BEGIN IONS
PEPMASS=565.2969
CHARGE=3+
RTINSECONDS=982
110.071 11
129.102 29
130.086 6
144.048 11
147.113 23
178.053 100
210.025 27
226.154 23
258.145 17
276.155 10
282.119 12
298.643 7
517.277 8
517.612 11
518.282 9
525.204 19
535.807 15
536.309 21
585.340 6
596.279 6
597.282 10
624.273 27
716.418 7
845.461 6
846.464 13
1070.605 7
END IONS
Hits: {"SGHQDVPKEDVIIEK": "near certain"}
Share of listed intensity explained: 50%
Backbone bonds with an ion: 8 of 14
Stretches of unproven order: S1-G2, Q4-D5, P7-K8, D10-I13
Ions assigned: 147.113 -> y1 +K; 276.155 -> y2 +E; 716.418 -> y6; 845.461 -> y7 +E; 1070.605 -> y9 +PK; 535.807 -> y9 2+; 585.340 -> y10 2+ +V; 517.277 -> y13 3+ +HQD; 282.119 -> b3 +SGH; 525.204 -> b5 +QD; 624.273 -> b6 +V; 129.102 -> y1-H2O; 130.086 -> y1-NH3; 258.145 -> y2-H2O; 596.279 -> a6; 110.071 -> imm H; 517.612 -> y13 3+ isotope

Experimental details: Experimental condition: material: biological traces on historical clothing; extract: SDS-PAGE single band, trypsin digest. Cleavage enzyme: trypsin. Spectra from Orbitrap Astral.